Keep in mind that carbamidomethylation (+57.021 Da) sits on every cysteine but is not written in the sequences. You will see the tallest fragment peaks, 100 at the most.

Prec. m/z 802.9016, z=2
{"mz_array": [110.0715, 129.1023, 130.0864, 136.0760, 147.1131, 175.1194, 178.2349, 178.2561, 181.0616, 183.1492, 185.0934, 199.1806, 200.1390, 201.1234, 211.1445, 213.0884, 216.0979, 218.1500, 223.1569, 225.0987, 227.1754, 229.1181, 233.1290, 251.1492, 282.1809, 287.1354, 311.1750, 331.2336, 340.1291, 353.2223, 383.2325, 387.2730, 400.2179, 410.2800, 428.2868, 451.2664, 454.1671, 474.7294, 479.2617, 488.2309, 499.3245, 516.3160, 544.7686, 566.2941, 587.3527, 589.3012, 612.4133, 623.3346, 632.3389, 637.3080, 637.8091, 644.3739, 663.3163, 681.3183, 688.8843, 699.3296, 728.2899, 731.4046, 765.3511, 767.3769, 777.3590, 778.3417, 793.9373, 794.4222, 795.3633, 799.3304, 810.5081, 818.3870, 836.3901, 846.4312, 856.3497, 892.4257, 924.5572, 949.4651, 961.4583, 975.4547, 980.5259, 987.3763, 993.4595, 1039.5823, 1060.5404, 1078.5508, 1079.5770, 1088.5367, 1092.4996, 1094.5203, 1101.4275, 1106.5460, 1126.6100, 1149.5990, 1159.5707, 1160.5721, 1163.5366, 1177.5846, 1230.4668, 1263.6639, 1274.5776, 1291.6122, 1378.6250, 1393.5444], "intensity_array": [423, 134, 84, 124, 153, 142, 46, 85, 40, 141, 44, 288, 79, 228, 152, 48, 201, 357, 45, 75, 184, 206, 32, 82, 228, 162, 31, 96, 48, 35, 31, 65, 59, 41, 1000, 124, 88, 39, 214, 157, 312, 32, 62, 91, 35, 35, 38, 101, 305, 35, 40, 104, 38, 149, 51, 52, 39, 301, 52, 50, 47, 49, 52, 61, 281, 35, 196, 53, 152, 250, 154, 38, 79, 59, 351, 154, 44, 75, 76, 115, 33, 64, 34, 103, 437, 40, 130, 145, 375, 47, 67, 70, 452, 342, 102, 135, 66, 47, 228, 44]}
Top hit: LLSQAMDDSGAELVR
ID confidence: 99%
Other possibilities: -
Mods: none
Molecular formula: C66H113N19O25S
Monoisotopic mass: 1603.7876 Da
Precursor error: +0.7 ppm
Explained intensity: 26%
Cleavages seen: 11 of 14
Peak assignments:
175.1194	y(1)
387.2730	y(3)
516.3160	y(4)
587.3527	y(5)
644.3739	y(6)
731.4046	y(7)
846.4312	y(8)
961.4583	y(9)
1092.4996	y(10)
1163.5366	y(11)
1378.6250	y(13)
227.1754	b(2)
1274.5776	y(12)-NH3
199.1806	a(2)
216.0979	int. SGA
287.1354	int. SQA
400.2179	int. LSQA

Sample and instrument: This sample is of Moorella thermoacetica ATCC 39073 origin. The sample: strain: ATCC 39073. Enzyme: trypsin. Setup: Orbitrap Fusion Lumos, HCD.